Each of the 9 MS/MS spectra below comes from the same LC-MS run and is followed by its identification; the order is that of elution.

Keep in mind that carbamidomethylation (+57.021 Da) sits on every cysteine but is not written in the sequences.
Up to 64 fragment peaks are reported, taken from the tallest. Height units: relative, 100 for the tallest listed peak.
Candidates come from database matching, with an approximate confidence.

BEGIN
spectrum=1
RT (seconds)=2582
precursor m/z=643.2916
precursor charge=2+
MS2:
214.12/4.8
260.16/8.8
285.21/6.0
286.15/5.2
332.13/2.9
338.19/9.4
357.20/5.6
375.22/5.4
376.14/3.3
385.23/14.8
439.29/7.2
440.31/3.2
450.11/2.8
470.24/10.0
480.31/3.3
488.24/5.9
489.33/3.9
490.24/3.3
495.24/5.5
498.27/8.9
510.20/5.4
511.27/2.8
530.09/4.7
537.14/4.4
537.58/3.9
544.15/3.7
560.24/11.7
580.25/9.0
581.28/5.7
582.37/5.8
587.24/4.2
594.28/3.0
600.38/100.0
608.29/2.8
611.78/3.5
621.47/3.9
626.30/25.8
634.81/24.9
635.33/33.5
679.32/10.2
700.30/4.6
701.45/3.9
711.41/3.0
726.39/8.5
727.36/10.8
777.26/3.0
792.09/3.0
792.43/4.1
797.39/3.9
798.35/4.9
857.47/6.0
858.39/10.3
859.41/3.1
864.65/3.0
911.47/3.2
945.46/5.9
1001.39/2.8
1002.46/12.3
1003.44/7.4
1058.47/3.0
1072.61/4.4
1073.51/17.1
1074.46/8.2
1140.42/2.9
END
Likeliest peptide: VNAGSMSEATYR (90%)
Mass error: -6.4 ppm
Bonds covered: 7 of 11
Organism: Prymnesium parvum
Peaks accounted for:
b2	214.12
b3	285.21
y2	338.19
y3	439.29
y4	510.20
b6	560.24
y6	726.39
y7	857.47
y9	1001.39
y10	1072.61

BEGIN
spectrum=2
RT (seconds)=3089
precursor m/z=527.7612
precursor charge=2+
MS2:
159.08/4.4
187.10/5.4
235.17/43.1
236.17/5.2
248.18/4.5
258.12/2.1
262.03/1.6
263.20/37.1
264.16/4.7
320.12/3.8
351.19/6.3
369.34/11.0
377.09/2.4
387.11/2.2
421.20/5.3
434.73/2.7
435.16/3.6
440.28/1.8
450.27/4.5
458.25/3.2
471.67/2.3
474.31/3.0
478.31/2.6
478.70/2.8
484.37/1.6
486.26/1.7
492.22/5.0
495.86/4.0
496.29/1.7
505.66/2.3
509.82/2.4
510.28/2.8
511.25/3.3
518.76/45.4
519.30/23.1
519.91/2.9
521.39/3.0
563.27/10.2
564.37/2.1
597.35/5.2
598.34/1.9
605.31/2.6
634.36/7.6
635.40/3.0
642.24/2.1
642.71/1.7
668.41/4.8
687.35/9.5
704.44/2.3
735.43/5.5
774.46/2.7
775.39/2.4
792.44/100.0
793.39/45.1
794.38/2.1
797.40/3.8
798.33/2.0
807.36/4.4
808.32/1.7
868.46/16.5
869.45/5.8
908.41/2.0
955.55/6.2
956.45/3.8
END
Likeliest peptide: VYGTAWETK (99%)
Mass error: -5.0 ppm
Bonds covered: 7 of 8
Organism: Prymnesium parvum
Peaks accounted for:
Imm-W	159.08
a2	235.17
y2	248.18
b2	263.20
b3	320.12
b4	421.20
b5-H2O	474.31
y8^2	478.31
b5	492.22
prec-H2O^2	518.76
y4	563.27
y4+i	564.37
y5	634.36
y5+i	635.40
y6	735.43
y7-H2O	774.46
y7	792.44
y7+i	793.39
b7	807.36
b7+i	808.32
b8	908.41
y8	955.55
y8+i	956.45

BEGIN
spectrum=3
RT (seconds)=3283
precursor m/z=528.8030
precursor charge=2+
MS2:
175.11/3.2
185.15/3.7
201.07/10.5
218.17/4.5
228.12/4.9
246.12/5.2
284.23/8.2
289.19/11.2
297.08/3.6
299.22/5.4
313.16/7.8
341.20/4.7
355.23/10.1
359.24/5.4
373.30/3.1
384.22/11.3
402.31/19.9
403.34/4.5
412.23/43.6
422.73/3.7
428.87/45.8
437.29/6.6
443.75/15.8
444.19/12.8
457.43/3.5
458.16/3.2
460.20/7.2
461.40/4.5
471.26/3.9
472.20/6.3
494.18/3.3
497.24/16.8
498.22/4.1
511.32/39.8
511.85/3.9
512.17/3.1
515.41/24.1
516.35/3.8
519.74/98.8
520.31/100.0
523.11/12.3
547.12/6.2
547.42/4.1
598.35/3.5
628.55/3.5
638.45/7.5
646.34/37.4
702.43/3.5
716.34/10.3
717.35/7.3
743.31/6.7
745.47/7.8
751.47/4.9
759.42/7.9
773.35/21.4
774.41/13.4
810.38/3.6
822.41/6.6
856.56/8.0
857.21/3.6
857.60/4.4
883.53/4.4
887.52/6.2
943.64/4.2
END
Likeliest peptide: QGQDLILAAK (99%)
Mass error: -5.7 ppm
Bonds covered: 5 of 9
Organism: Prymnesium parvum
Peaks accounted for:
y2-NH3	201.07
y2	218.17
y3	289.19
b3-NH3	297.08
y4-H2O	384.22
y4	402.31
y4+i	403.34
b4-NH3	412.23
b4	428.87
y5	515.41
y5+i	516.35
prec-H2O^2	519.74
y6	628.55
b6-NH3	638.45
b7-NH3	751.47
b8-NH3	822.41

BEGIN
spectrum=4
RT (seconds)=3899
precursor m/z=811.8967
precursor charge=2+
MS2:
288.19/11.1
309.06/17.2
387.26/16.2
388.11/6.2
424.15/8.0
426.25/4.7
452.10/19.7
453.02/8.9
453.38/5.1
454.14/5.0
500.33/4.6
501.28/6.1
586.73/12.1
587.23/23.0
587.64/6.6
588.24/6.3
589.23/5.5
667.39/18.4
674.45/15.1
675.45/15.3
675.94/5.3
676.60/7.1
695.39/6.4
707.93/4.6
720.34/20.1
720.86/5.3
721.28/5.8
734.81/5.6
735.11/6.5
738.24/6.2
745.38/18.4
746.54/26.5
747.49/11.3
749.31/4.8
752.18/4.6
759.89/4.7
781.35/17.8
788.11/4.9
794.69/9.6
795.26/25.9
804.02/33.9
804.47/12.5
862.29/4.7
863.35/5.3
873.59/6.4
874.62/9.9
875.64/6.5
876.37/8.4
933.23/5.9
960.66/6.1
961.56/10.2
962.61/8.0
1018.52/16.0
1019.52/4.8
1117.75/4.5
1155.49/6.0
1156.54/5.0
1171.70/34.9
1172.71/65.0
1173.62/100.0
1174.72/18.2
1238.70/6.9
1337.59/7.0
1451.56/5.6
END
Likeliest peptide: FSGCPNSQASSIVIR (99%)
Mass error: -5.8 ppm
Bonds covered: 9 of 14
Organism: Prymnesium parvum
Peaks accounted for:
y2	288.19
y3	387.26
a4	424.15
b4	452.10
y4	500.33
y5	587.23
y6	674.45
y7	745.38
y8	873.59
y9	960.66
b10-H2O	1018.52
y11	1171.70

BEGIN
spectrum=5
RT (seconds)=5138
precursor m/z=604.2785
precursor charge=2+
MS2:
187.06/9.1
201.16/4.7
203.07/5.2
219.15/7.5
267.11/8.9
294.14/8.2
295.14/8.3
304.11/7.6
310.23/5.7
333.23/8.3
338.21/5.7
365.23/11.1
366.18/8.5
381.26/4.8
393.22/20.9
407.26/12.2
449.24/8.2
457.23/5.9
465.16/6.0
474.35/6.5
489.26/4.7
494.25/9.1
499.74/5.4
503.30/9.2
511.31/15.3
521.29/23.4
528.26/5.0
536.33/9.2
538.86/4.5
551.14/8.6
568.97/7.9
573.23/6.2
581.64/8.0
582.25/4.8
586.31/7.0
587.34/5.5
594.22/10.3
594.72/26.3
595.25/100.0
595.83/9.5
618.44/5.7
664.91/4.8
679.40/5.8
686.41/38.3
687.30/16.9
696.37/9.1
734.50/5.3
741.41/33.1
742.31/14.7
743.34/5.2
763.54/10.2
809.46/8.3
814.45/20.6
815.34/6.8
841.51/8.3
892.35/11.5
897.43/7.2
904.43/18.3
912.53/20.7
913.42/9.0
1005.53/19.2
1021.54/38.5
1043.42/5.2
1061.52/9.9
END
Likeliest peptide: MATYFNFSAR (99%)
Mass error: -5.6 ppm
Bonds covered: 6 of 9
Organism: Prymnesium parvum
Peaks accounted for:
b2	203.07
b3	304.11
y3	333.23
b4-H2O	449.24
y8^2	503.30
y9^2	538.86
a5	586.31
y5	594.22
prec-H2O^2	595.25
y6	741.41
y6+i	742.31
y7	904.43
y8	1005.53

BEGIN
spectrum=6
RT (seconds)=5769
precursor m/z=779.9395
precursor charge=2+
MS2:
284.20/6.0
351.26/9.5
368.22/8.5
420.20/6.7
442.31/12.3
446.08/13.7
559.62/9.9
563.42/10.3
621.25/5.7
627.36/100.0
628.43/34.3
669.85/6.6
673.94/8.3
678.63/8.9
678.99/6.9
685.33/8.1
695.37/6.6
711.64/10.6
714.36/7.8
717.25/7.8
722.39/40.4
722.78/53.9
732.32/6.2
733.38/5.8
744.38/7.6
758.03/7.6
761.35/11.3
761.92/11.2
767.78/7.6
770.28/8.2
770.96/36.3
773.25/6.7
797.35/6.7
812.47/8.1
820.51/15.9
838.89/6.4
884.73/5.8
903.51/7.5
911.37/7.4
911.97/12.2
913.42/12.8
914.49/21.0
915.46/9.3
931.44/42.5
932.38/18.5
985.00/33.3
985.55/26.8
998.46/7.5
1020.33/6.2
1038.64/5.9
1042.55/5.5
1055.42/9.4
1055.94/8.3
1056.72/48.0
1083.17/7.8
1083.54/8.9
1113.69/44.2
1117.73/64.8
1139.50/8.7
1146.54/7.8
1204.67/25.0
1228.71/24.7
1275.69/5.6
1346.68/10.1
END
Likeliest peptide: LVAASPSISSLLSTGR (99%)
Mass error: -5.2 ppm
Bonds covered: 7 of 15
Organism: Prymnesium parvum
Peaks accounted for:
b3	284.20
y4	420.20
b5	442.31
y11^2	559.62
y14^2	673.94
prec-H2O^2	770.96
y8	820.51
b10	913.42
y11	1117.73
b12	1139.50
y12	1204.67
y13	1275.69
y14	1346.68

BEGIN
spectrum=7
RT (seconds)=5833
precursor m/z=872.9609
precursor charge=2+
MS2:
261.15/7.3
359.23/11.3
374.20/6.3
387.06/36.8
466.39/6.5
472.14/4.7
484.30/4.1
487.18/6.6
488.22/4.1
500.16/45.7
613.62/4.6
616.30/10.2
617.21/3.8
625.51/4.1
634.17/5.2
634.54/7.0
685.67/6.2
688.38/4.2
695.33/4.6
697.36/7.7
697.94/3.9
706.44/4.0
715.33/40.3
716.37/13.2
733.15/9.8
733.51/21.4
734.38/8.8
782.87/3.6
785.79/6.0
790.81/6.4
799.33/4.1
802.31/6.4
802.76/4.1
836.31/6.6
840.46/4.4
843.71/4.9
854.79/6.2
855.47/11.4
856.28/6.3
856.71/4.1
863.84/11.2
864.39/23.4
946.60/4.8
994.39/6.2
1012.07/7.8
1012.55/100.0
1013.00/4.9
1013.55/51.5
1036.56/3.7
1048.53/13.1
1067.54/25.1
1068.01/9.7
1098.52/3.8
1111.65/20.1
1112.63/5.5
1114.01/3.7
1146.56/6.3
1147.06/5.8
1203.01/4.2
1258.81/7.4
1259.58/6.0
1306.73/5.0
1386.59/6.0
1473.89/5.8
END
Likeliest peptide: ATLGGSFVPLNSLESPR (99%)
Mass error: -4.8 ppm
Bonds covered: 7 of 16
Organism: Prymnesium parvum
Peaks accounted for:
y3	359.23
b6	487.18
b7-H2O	616.30
b7-H2O+i	617.21
b7	634.54
y6	688.38
b8-H2O	715.33
b8-H2O+i	716.37
b8	733.51
b8+i	734.38
y7	802.31
prec-H2O^2	863.84
y9	1012.55
y10	1111.65
y10+i	1112.63
y11	1258.81
b14	1386.59
b15	1473.89

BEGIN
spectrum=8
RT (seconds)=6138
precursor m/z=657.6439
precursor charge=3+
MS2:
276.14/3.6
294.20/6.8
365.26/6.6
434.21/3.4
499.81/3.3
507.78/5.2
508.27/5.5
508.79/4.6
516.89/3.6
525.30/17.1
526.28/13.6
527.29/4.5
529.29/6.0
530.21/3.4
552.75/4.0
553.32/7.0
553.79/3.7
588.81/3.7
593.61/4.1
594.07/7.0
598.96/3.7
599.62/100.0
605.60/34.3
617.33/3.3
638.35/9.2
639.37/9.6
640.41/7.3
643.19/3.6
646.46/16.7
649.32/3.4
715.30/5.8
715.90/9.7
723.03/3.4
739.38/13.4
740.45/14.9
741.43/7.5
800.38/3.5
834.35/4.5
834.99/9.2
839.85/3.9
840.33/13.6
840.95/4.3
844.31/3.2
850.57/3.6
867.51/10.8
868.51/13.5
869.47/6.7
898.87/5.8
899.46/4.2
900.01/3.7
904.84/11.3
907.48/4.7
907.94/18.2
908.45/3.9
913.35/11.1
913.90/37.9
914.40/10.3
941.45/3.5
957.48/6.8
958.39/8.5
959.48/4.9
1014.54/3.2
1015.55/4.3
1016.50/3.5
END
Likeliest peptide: ASPGSENGSGLFQTICAFK (90%)
Mass error: -5.3 ppm
Bonds covered: 10 of 18
Peaks accounted for:
y2	294.20
y3	365.26
y4	525.30
b6	529.29
b12^2	552.75
y5	638.35
y6	739.38
b10	844.31
y7	867.51
b18^2	913.35
b11	957.48
y8	1014.54

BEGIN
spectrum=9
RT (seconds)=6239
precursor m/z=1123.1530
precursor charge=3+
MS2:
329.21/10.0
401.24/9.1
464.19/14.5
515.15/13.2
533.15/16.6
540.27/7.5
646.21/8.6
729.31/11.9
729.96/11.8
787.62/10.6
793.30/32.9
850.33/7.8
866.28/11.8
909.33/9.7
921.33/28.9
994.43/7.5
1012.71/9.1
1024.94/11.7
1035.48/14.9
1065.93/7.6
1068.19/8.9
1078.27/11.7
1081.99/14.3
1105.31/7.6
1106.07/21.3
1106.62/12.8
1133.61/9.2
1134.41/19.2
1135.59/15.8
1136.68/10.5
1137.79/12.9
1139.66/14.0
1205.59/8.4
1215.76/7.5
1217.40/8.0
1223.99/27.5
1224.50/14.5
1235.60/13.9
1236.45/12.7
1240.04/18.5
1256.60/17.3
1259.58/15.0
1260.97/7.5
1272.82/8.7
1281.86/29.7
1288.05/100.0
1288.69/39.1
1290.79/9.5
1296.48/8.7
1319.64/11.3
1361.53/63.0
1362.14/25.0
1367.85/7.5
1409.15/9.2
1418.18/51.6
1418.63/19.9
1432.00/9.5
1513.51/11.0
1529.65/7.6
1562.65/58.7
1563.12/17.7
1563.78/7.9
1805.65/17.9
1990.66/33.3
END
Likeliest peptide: ADCSVLM[Oxidation]GANVANDMASDAFCETTIGYKDPK (90%)
Mass error: -4.2 ppm
Bonds covered: 13 of 30
Organism: Prymnesium parvum
Peaks accounted for:
b5-H2O	515.15
b5	533.15
b6	646.21
y12^2	729.96
b7	793.30
b8	850.33
y15^2	866.28
b9	921.33
y18^2	1024.94
b10	1035.48
y19^2	1081.99
y10-H2O	1133.61
b11	1134.41
b11+i	1135.59
b12	1205.59
y22^2 or b23^2	1223.99
y23^2	1259.58
y24^2	1288.05
b13	1319.64
y25^2	1361.53
y26-H2O^2	1409.15
y26^2	1418.18
b27-H2O^2	1432.00
y13	1529.65
b29^2	1562.65

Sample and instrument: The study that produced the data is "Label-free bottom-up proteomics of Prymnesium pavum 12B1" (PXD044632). This sample is of Prymnesium parvum origin. The sample: strain: 12B1; material: lyophilized cell pellet; extract: tryptic peptides (urea/SDS lysate). Protease used: trypsin. The measurements used Orbitrap Fusion as the mass spectrometer and CID for fragmentation. MS2 resolution: low (0.5 m/z tolerance).